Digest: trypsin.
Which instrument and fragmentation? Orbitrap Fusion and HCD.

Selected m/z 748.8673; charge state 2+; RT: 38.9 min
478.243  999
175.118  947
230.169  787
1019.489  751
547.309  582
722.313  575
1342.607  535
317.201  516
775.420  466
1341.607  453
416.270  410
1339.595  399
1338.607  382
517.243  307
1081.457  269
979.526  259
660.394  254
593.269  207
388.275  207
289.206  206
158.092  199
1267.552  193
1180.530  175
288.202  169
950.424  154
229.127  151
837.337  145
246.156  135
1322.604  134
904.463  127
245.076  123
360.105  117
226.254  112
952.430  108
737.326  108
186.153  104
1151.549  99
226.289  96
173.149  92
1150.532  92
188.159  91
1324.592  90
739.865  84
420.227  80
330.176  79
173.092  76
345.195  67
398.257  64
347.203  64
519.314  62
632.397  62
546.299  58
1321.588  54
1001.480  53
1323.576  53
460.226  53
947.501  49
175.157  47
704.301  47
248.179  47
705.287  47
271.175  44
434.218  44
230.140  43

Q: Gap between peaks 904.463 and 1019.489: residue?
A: The residue matching the gap of 115.026 is aspartate (D), residue mass 115.027.

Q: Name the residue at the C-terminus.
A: The residue is arginine (R).

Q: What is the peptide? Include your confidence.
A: [+229.1629]-SVMIDEDMTAR
ID confidence: 99%

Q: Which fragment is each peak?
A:
* 158.092 = y1-NH3
* 173.092 = int TA
* 175.118 = y1
* 229.127 = y2-NH3
* 230.169 = cleaved tag
* 245.076 = int DE
* 246.156 = y2
* 289.206 = a1
* 317.201 = b1
* 330.176 = y3-NH3
* 347.203 = y3
* 360.105 = int DED
* 388.275 = a2
* 398.257 = b2-H2O
* 416.270 = b2
* 478.243 = y4
* 519.314 = a3
* 547.309 = b3
* 593.269 = y5
* 632.397 = a4
* 660.394 = b4
* 704.301 = y6-H2O
* 705.287 = y6-NH3
* 722.313 = y6
* 739.865 = prec-H2O 2+
* 775.420 = b5
* 837.337 = y7
* 904.463 = b6
* 950.424 = y8
* 1001.480 = b7-H2O
* 1019.489 = b7
* 1081.457 = y9
* 1150.532 = b8
* 1180.530 = y10
* 1322.604 = b10

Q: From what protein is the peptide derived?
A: Scaffold protein ILK (ILK, Q13418), residues 324 to 334.

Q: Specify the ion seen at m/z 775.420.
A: The peak at m/z 775.420 is the ion b5, which here means the first 5 residues (SVMID), charge 1+.

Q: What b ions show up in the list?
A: b1, b2, b3, b4, b5, b6, b7, b8 and b10.

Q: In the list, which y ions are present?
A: y1, y2, y3, y4, y5, y6, y7, y8, y9 and y10.